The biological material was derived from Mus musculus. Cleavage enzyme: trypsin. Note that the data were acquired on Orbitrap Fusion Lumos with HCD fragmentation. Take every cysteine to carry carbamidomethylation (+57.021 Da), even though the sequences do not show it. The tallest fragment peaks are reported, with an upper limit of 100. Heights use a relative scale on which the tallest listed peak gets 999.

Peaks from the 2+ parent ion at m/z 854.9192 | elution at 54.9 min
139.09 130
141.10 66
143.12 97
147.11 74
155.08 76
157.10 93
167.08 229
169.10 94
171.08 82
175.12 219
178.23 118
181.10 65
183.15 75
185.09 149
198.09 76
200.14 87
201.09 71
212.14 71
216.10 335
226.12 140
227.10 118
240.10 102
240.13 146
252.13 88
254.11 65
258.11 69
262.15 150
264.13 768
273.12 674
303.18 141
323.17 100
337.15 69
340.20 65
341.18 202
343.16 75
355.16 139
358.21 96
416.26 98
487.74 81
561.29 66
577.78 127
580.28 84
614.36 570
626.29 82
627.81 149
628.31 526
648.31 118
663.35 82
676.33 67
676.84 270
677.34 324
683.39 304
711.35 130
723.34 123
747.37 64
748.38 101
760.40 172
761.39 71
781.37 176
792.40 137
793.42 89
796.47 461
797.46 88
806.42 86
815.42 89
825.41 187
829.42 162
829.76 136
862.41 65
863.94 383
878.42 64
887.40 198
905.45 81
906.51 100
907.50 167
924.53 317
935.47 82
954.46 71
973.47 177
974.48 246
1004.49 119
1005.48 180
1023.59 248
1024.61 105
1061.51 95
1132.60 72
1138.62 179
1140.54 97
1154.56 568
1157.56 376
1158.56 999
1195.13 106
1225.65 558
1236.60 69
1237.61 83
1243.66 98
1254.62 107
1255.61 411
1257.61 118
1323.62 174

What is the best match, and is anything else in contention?
TNGISDVQIS[Phospho]PTLQR
ID confidence: near certain

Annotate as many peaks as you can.
175.12: y1; 198.09: b2-H2O; 216.10: b2; 273.12: b3; 303.18: y2; 343.16: internal-DVQ; 416.26: y3; 561.29: y9^2; 614.36: y5; 683.39: y6-H3PO4; 747.37: y13^2; 781.37: y6; 796.47: y7-H3PO4; 924.53: y8-H3PO4; 1004.49: y8-H2O; 1005.48: y8-NH3; 1023.59: y9-H3PO4; 1138.62: y10-H3PO4; 1225.65: y11-H3PO4; 1236.60: y10; 1237.61: y10+i; 1323.62: y11